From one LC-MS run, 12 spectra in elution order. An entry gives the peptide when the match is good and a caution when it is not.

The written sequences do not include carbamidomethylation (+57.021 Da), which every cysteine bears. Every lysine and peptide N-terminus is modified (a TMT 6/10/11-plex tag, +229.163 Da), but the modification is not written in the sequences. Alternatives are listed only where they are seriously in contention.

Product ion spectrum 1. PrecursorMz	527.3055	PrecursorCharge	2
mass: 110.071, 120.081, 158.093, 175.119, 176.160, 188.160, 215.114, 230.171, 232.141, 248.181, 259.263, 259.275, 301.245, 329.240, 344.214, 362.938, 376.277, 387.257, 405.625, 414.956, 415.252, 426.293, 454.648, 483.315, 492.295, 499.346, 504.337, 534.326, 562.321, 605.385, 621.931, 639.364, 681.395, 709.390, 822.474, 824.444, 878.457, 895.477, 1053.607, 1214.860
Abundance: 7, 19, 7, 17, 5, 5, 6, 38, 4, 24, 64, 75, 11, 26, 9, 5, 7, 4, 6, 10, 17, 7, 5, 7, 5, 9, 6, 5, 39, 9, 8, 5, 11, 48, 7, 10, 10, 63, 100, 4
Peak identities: 175.119 is y1 +R | 232.141 is y2 +G | 492.295 is y4 +FI | 639.364 is y5 +F | 344.214 is b1 +N | 415.252 is b2 +A | 562.321 is b3 +F | 709.390 is b4 +F | 822.474 is b5 +I | 158.093 is y1-NH3 | 215.114 is y2-NH3 | 387.257 is a2 | 534.326 is a3 | 681.395 is a4 | 1053.607 is parent | 120.081 is F immonium | 230.171 is cleaved tag
Candidate: NAFFIGR - confident
Error: -0.5 ppm
Bond coverage: 6 of 6
Species: Bacillus subtilis

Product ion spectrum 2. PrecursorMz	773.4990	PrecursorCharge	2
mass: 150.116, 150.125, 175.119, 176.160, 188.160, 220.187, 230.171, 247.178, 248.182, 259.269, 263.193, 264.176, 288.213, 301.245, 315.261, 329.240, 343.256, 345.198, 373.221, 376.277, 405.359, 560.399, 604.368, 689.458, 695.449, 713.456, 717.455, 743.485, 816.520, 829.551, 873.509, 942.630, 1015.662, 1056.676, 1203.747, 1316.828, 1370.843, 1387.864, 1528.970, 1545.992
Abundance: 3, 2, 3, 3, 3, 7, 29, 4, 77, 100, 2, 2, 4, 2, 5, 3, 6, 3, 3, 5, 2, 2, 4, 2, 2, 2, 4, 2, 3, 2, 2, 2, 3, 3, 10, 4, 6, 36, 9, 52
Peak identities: 175.119 is y1 +R | 373.221 is y3 +PT | 829.551 is y5 +VK | 942.630 is y6 +L | 1056.676 is y7 +N | 1203.747 is y8 +F | 343.256 is b1 +L | 604.368 is b3 +FN | 717.455 is b4 +L | 816.520 is b5 +V | 713.456 is y4-NH3 | 315.261 is a1 | 689.458 is a4 | 1545.992 is parent | 230.171 is cleaved tag
Candidate: LFNLVKPTR - probable
Error: +1.7 ppm
Bond coverage: 7 of 8
Species: Bacillus subtilis

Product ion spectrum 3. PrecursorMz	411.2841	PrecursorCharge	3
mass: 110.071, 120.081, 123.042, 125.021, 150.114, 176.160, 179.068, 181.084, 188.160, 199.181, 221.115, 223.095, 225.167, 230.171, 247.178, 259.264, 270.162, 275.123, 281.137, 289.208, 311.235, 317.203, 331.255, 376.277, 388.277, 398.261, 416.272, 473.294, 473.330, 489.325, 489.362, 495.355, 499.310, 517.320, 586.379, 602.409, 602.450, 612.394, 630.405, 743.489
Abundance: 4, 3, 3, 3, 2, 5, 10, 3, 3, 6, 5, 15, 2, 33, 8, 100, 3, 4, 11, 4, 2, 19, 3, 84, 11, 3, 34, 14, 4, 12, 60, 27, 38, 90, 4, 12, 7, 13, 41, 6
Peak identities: 376.277 is y1 +K | 489.362 is y2 +I | 602.450 is y3 +L | 317.203 is b1 +S | 416.272 is b2 +V | 517.320 is b3 +T | 630.405 is b4 +L | 743.489 is b5 +L | 398.261 is b2-H2O | 499.310 is b3-H2O | 612.394 is b4-H2O | 289.208 is a1 | 388.277 is a2 | 489.325 is a3 | 602.409 is a4 | 230.171 is cleaved tag
Candidate: SVTLLIK - confident
Error: -1.0 ppm
Bond coverage: 6 of 6
Species: Bacillus subtilis

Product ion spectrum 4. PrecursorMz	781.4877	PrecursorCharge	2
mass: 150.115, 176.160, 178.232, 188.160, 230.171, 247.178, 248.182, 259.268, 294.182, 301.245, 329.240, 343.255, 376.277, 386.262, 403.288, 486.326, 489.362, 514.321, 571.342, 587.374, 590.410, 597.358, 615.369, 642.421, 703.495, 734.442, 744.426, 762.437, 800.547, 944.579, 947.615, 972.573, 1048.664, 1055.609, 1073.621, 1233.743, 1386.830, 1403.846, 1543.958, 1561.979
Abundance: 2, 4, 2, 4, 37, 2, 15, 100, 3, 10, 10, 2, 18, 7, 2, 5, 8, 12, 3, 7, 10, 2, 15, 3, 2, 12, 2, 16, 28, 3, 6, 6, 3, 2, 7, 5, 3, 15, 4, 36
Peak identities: 376.277 is y1 +K | 489.362 is y2 +I | 590.410 is y3 +T | 703.495 is y4 +L | 800.547 is y5 +P | 947.615 is y6 +F | 1048.664 is y7 +T | 1233.743 is y9 +GQ | 329.240 is b1 +V | 386.262 is b2 +G | 514.321 is b3 +Q | 615.369 is b4 +T | 762.437 is b5 +F | 972.573 is b7 +PL | 1073.621 is b8 +T | 597.358 is b4-H2O | 744.426 is b5-H2O | 1055.609 is b8-H2O | 301.245 is a1 | 486.326 is a3 | 587.374 is a4 | 734.442 is a5 | 944.579 is a7 | 1561.979 is parent | 230.171 is cleaved tag
Candidate: VGQTFPLTIK - confident
Error: -2.3 ppm
Bond coverage: 9 of 9
Species: Bacillus subtilis

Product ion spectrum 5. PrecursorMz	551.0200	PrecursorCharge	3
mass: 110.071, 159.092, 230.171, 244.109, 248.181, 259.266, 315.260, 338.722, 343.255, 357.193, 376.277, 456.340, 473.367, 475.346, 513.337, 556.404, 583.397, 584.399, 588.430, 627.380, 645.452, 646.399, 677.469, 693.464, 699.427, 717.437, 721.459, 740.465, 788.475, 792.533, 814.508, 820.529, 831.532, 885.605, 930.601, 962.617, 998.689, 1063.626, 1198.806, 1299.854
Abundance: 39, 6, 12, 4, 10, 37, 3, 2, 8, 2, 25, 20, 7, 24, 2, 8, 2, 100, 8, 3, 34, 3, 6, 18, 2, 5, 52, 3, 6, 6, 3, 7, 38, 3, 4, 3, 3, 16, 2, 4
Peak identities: 376.277 is y1 +K | 475.346 is y2 +V | 588.430 is y3 +I | 645.452 is y4 +G | 831.532 is y5 +W | 930.601 is y6 +V | 343.255 is b1 +L | 456.340 is b2 +L | 584.399 is b3 +Q | 721.459 is b4 +H | 820.529 is b5 +V | 1063.626 is b7 +WG | 814.508 is y5-NH3 | 646.399 is y9-NH3++ | 315.260 is a1 | 556.404 is a3 | 693.464 is a4 | 792.533 is a5 | 244.109 is int WG | 357.193 is int WGI | 110.071 is H immonium | 159.092 is W immonium | 230.171 is cleaved tag
Candidate: LLQHVWGIVK - confident
Error: -0.3 ppm
Bond coverage: 9 of 9
Species: Bacillus subtilis

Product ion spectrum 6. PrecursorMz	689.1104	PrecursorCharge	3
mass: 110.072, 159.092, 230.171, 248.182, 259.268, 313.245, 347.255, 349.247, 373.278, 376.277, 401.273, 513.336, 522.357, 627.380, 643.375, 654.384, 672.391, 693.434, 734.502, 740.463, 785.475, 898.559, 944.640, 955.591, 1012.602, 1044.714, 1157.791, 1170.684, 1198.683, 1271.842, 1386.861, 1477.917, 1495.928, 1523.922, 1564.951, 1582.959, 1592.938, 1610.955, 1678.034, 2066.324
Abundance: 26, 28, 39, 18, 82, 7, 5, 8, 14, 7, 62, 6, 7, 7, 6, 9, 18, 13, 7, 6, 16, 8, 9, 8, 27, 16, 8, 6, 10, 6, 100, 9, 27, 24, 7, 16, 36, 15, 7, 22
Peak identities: 654.384 is y6 | 230.171 is cleaved tag
Candidate: IALIATEKLPVPSVR - possible or KRPVIGITLAPRER via the M+1 peak - unlikely
The fragments do not clearly separate these candidates.

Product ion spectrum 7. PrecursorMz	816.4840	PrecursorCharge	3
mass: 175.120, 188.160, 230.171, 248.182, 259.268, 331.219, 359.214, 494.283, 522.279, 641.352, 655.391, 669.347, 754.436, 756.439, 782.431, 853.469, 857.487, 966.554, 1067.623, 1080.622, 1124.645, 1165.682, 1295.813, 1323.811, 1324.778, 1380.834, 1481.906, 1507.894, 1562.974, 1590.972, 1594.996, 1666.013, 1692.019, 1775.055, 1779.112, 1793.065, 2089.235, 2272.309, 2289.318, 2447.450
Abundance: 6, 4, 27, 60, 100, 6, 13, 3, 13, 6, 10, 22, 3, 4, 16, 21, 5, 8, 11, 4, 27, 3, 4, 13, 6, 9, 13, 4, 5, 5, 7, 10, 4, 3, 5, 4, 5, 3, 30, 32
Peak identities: 175.120 is y1 +R | 655.391 is y7 | 756.439 is y8 +T | 857.487 is y9 +T | 1067.623 is y11 +PL | 1124.645 is y12 +G | 1481.906 is y13 +K | 1594.996 is y14 +I | 1666.013 is y15 +A | 1779.112 is y16 +I | 2089.235 is y18 +YF | 359.214 is b1 +E | 522.279 is b2 +Y | 669.347 is b3 +F | 782.431 is b4 +I | 853.469 is b5 +A | 966.554 is b6 +I | 1323.811 is b7 +K | 1380.834 is b8 +G | 1590.972 is b10 +PL | 1692.019 is b11 +T | 1793.065 is b12 +T | 1080.622 is b17++ | 1775.055 is b12-H2O | 331.219 is a1 | 494.283 is a2 | 641.352 is a3 | 754.436 is a4 | 1295.813 is a7 | 1562.974 is a10 | 2447.450 is parent | 230.171 is cleaved tag
Candidate: EYFIAIKGPLTTPVGGGIR - confident
Error: -2.1 ppm
Bond coverage: 13 of 18
Species: Bacillus subtilis

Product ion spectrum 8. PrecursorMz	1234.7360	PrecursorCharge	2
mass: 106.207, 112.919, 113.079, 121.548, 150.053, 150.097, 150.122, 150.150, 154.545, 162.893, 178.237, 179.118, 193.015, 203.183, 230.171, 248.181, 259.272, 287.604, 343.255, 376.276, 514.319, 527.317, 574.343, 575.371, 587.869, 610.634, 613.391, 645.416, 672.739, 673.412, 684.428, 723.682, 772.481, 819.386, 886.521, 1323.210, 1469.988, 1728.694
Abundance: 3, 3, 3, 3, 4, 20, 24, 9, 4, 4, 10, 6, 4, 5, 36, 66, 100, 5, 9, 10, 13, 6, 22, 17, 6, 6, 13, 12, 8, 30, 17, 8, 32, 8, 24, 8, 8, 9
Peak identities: 376.276 is y1 +K | 575.371 is y3 +AQ | 886.521 is y6 +PVD | 343.255 is b1 +L | 574.343 is b4 +SSG | 673.412 is b5 +V | 772.481 is b6 +V | 645.416 is a5 | 230.171 is cleaved tag
Candidate: LSSGVVWSLPITLPVDAQK - probable
Error: +4.8 ppm
Bond coverage: 7 of 18
Species: Bacillus subtilis

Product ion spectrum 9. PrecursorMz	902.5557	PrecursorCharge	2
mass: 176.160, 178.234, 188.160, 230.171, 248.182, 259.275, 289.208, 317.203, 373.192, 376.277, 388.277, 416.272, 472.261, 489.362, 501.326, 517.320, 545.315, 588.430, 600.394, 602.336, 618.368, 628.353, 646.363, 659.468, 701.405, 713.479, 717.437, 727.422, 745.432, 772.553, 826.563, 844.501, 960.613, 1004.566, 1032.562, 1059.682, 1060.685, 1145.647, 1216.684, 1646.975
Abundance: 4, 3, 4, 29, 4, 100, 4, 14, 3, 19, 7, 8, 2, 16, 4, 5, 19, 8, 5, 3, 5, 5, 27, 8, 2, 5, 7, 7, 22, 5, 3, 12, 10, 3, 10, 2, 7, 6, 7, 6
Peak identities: 376.277 is y1 +K | 489.362 is y2 +L | 588.430 is y3 +V | 659.468 is y4 +A | 772.553 is y5 +L | 960.613 is y7 +GM | 1059.682 is y8 +V | 317.203 is b1 +S | 416.272 is b2 +V | 545.315 is b3 +E | 646.363 is b4 +T | 745.432 is b5 +V | 844.501 is b6 +V | 1032.562 is b8 +GM | 1145.647 is b9 +L | 1216.684 is b10 +A | 628.353 is b4-H2O | 727.422 is b5-H2O | 289.208 is a1 | 388.277 is a2 | 517.320 is a3 | 618.368 is a4 | 717.437 is a5 | 1004.566 is a8 | 373.192 is int GMLA | 230.171 is cleaved tag
Candidate: SVETVVGMLAVLK - confident
Error: +1.3 ppm
Bond coverage: 11 of 12
Species: Bacillus subtilis

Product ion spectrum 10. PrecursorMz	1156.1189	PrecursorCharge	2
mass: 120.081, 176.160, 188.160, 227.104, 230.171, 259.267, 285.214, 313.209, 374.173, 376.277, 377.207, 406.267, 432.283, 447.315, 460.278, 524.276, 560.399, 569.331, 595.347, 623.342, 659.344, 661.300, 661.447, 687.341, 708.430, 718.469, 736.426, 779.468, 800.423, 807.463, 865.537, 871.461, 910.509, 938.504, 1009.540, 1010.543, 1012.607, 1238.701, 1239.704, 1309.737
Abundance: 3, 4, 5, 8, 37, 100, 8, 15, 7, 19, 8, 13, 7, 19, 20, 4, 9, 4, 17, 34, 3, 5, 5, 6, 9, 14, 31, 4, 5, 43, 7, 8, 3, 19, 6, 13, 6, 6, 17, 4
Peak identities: 376.277 is y1 +K | 447.315 is y2 +A | 560.399 is y3 +I | 661.447 is y4 +T | 718.469 is y5 +G | 865.537 is y6 +F | 1012.607 is y7 +F | 1238.701 is y9 +PE | 1309.737 is y10 +A | 377.207 is b1 +M(ox) | 524.276 is b2 +F | 687.341 is b3 +Y | 800.423 is b4 +L | 871.461 is b5 +A | 460.278 is b2-CH4SO | 623.342 is b3-CH4SO | 736.426 is b4-CH4SO | 807.463 is b5-CH4SO | 938.504 is b6-CH4SO | 1009.540 is b7-CH4SO | 659.344 is a3 | 374.173 is int PEF | 120.081 is F immonium | 230.171 is cleaved tag
Candidate: M(ox)FYLAMAPEFFGTIAK - confident
Error: +1.5 ppm
Bond coverage: 14 of 15
Species: Bacillus subtilis

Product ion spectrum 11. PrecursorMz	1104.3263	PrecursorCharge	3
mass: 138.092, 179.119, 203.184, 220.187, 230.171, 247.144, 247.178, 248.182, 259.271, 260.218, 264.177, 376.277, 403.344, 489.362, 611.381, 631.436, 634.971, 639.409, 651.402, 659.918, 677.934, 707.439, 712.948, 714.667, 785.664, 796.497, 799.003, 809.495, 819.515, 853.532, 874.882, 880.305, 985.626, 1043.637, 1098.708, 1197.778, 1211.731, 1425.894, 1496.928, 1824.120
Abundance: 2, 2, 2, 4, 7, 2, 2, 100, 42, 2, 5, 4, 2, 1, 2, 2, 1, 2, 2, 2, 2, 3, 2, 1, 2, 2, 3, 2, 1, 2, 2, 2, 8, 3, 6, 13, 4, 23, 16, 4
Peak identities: 376.277 is y1 +K | 489.362 is y2 +I | 631.436 is y4 +AA | 1043.637 is y8 | 1211.731 is y10 +PA | 985.626 is b5 | 1098.708 is b6 +L | 1197.778 is b7 +V | 1425.894 is b9 +LD | 1496.928 is b10 +A | 1824.120 is b13 +VLD | 230.171 is cleaved tag
Candidate: NKGVQLVLDAVLDYLPAPTDVAAIK - probable
Error: +1.5 ppm
Bond coverage: 11 of 24
Species: Bacillus subtilis

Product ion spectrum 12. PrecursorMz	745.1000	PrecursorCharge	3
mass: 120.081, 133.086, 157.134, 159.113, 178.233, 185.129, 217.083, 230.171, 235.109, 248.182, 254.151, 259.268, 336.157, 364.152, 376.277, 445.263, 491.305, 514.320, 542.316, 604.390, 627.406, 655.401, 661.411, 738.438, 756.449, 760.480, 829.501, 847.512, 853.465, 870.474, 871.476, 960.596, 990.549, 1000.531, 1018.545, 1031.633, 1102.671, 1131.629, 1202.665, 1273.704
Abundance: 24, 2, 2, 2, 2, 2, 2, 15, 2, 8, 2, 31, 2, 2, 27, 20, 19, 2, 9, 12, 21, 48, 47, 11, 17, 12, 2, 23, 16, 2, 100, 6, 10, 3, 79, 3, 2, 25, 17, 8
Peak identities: 376.277 is y1 +K | 491.305 is y2 +D | 604.390 is y3 +I | 661.411 is y4 +G | 760.480 is y5 +V | 847.512 is y6 +S | 960.596 is y7 +I | 1031.633 is y8 +A | 1102.671 is y9 +A | 445.263 is b2 +TN | 542.316 is b3 +P | 655.401 is b4 +I | 756.449 is b5 +T | 871.476 is b6 +D | 1018.545 is b7 +F | 1131.629 is b8 +L | 1202.665 is b9 +A | 1273.704 is b10 +A | 829.501 is y6-H2O | 738.438 is b5-H2O | 853.465 is b6-H2O | 1000.531 is b7-H2O | 514.320 is a3 | 627.406 is a4 | 990.549 is a7 | 157.134 is int LA-CO | 185.129 is int LA | 217.083 is int TD | 364.152 is int TDF | 120.081 is F immonium | 230.171 is cleaved tag
Candidate: TNPITDFLAAISVGIDK - confident
Error: +0.5 ppm
Bond coverage: 15 of 16
Species: Bacillus subtilis

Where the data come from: The sample was sourced from Bacillus subtilis PY79. Sample details: strain: PY79; material: mature spores; extract: high pH reversed-phase peptide fraction; fraction: 8. The protease used was trypsin. Which instrument? Orbitrap Fusion.